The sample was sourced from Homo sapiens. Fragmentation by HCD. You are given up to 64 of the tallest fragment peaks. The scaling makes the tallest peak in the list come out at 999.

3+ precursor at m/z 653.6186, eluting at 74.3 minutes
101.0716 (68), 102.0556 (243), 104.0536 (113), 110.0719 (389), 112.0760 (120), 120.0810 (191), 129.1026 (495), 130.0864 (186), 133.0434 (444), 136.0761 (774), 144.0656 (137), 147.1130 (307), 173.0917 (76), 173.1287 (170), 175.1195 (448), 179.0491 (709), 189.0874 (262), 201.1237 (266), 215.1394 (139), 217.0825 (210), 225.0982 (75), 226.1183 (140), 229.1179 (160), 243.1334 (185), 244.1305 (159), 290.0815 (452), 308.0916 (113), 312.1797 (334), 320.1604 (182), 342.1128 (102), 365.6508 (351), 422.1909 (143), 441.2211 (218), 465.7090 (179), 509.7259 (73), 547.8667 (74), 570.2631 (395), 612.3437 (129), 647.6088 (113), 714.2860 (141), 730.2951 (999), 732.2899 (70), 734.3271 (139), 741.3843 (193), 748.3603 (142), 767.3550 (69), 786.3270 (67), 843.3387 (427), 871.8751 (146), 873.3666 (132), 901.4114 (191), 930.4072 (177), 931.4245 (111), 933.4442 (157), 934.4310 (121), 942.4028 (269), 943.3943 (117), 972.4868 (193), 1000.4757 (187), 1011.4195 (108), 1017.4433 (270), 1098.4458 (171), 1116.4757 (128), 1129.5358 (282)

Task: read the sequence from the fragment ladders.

With m/z 653.6186 and charge 3+, the precursor has a neutral mass of 1957.834 Da.

The y-ion series, read from the C-terminus, with a start of 19.018 (water plus a proton):
y1 175.1195: +156.1017 = R
y2 312.1797: +137.0602 = H
y3 441.2211: +129.0414 = E
y4 570.2631: +129.0420 = E
y5 730.2951: +160.0320 = C(+57.02)
y7 930.4072: +200.1121 = tentatively L/I + S, or T + V, order unknown
y8 1017.4433: +87.0361 = S
Gap from the last y ion to MH+: 941.40 = residues not identified by this step

b-ion ladder, read starting at the N-terminus, from a single proton (1.007):
b2 217.0825: +216.0752 = tentatively D + T, or E + S, order unknown
b(n) 714.2860: +497.2035 = residues not identified by this step
b(n) 843.3387: +129.0527 = E
b(n) 942.4028: +99.0641 = V
b(n) 1116.4757: +174.0729 = perhaps S + S

Joining the ladders at b 1116.4757 and y 930.4072: 87.03 = S
Joining the ladders at b 1116.4757 and y 730.2951: 113.08 = L/I

What the steps support is <gap 216.0752><gap 497.2035>EVSSLC(+57.02)EEHR; they leave the rest open. Any L could be I.

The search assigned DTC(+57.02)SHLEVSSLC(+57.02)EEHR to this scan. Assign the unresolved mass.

216.0752 = DT (calculated 216.075)
497.2035 = C(+57.02)SHL (calculated 497.206)
Calculated mass 1957.826 Da; observed 1957.834 Da.

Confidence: very high
Peak identities: 102.06 imm. E, 110.07 imm. H, 133.04 imm. C(cam), 173.13 internal-SL-CO, 175.12 y(1), 189.09 a(2), 201.12 internal-SL, 215.14 internal-LE-CO, 217.08 b(2), 225.10 internal-SH, 229.12 internal-EV, 243.13 internal-LE, 290.08 internal-C(+57.02)E, 312.18 y(2), 365.65 y(5)++, 422.19 y(6)++, 441.22 y(3), 465.71 y(7)++, 570.26 y(4), 647.61 parent-H2O+++, 714.29 b(6), 730.30 y(5), 748.36 y(12)++, 843.34 b(7), 871.88 y(14)++, 930.41 y(7), 942.40 b(8), 1011.42 b(9)-H2O, 1017.44 y(8), 1098.45 b(10)-H2O, 1116.48 b(10)